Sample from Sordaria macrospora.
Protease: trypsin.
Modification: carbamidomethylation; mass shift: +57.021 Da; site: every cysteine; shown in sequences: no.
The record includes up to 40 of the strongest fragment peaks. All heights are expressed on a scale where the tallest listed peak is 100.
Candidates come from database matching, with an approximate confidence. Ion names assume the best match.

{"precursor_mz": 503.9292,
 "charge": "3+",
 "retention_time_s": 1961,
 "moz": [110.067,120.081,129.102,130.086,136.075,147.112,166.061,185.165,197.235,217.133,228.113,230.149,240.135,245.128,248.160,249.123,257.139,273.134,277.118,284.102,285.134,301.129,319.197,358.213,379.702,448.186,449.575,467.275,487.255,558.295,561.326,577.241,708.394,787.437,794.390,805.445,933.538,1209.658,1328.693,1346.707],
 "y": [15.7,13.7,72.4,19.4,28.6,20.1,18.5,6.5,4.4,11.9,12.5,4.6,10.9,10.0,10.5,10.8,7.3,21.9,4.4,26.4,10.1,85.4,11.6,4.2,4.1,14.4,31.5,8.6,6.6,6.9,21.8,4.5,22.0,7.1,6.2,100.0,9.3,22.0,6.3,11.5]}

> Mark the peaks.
[(805.445, "y7"), (301.129, "b2"), (129.102, "y1-H2O"), (449.575, "y11^3+"), (136.075, "imm Y"), (708.394, "y6"), (1209.658, "y10"), (273.134, "a2"), (561.326, "y5"), (147.112, "y1"), (130.086, "y1-NH3"), (120.081, "imm F"), (217.133, "internal PF-CO"), (319.197, "y3"), (1346.707, "y11"), (249.123, "internal FE-CO"), (248.160, "y2"), (285.134, "internal HF"), (245.128, "internal PF"), (933.538, "y8"), (467.275, "y8^2+"), (257.139, "internal HF-CO"), (787.437, "y7-H2O"), (558.295, "internal PFLEA"), (487.255, "internal PFLE"), (1328.693, "y11-H2O"), (230.149, "y2-H2O"), (577.241, "b4"), (277.118, "internal FE"), (358.213, "internal PFL")]

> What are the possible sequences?
YHFEKPFLEATK (high)